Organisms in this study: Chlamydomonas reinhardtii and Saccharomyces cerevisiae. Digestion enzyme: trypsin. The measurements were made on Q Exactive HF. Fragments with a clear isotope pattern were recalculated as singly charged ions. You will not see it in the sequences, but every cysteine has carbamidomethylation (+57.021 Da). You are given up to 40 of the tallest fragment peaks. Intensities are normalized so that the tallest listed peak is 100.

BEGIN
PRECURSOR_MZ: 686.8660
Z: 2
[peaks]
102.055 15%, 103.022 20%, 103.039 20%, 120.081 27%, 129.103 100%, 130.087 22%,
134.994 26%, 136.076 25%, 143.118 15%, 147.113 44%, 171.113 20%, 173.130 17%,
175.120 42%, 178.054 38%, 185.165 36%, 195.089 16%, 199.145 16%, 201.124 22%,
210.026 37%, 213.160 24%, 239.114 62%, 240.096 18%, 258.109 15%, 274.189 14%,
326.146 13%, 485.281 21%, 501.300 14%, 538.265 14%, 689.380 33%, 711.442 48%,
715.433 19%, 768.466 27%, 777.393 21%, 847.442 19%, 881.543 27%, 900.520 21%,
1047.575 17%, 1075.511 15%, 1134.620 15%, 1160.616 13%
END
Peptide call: THSFPISLANTGK (90%)
Modified residues: none
Error: +2.0 ppm
Matched intensity: 31%
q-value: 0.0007
Organism: Saccharomyces cerevisiae
Measured neutral mass: 1371.717 Da
Stretches of unproven order: T1-H2, P5-G12
Assigned peaks:
y1-18 129.103
b2 239.114
y1 147.113
imm. F 120.081
y1-17 130.087
y9 900.520
y10 1047.575
y11 1134.620
b3 326.146